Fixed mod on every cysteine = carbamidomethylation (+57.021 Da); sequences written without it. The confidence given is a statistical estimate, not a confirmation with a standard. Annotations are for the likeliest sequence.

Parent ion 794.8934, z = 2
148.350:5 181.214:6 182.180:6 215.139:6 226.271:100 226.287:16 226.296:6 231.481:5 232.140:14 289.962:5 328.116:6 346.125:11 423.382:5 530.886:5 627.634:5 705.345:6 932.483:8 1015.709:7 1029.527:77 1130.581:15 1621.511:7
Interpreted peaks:
m/z 232.140: y2 +GR
m/z 932.483: y9
m/z 1029.527: y10 +P
m/z 1130.581: y11 +T
m/z 346.125: b3 +ESE
m/z 328.116: b3-H2O
m/z 215.139: int LT
Putative peptide: ESELTPTGSNLLDGR
Certainty: fairly confident, 90%
Runners-up: none in contention
PTMs: none
Molecular formula: C65H109N19O27
Calculated monoisotopic mass: 1587.7740 Da
Error: -1.1 ppm
Bond coverage: 5 of 14
Residues whose order the peaks leave open: E1-E3, T7-D13, G14-R15

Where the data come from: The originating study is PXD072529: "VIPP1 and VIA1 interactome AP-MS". Species listed for the study: Synechocystis sp. PCC 6803 and Chlamydomonas reinhardtii. Experimental condition: extract: co-immunoprecipitation eluate, in-gel trypsin digest. The digest was prepared with trypsin. Spectra were acquired by HCD fragmentation.